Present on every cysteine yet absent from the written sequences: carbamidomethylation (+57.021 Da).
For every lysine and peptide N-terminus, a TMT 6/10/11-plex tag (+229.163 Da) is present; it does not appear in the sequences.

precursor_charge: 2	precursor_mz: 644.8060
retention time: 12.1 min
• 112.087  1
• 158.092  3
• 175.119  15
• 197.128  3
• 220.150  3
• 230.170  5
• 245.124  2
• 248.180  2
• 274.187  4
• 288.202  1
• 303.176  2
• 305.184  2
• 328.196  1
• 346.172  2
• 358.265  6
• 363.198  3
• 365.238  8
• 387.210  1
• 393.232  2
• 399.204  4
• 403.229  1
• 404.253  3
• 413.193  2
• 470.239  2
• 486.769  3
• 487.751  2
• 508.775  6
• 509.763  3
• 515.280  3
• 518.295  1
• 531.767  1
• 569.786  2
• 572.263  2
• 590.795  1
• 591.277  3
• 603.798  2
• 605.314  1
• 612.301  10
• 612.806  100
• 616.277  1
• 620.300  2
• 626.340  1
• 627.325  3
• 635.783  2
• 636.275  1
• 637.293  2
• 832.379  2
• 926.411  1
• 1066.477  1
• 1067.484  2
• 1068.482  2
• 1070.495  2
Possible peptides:
* YM[Oxidation]EQETSR | 99%
Monoisotopic mass: 1287.5968 Da
Intensity explained: 61%
Protein match: FAD-binding protein (DQK91_10490, A0A6P1ZFW2)
Species: Oceanidesulfovibrio marinus
Order not shown by the fragments: M2-E3, Q4-E5, T6-S7
Fragment annotation: {"R-NH3 immonium": 112.087, "y(1)-NH3": 158.092, "y(1)": 175.119, "intact tag": 230.170, "y(2)-NH3": 245.124, "y(3)-NH3": 346.172, "y(3)": 363.198, "a(1)": 365.238, "b(1)": 393.232, "b(3)-CH4SO": 605.314, "p-CH4SO²⁺": 612.806, "y(5)": 620.300, "y(7)-CH4SO": 832.379, "b(5)": 926.411}

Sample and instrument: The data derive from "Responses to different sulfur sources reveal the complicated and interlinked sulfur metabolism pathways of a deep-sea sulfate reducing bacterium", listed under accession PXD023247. The sample derives from Oceanidesulfovibrio marinus. Sample details: run type: fraction series; strain: CS1; material: cells. Protein digestion was performed with trypsin. Instrument used: Q Exactive Plus. Fragmentation used: HCD.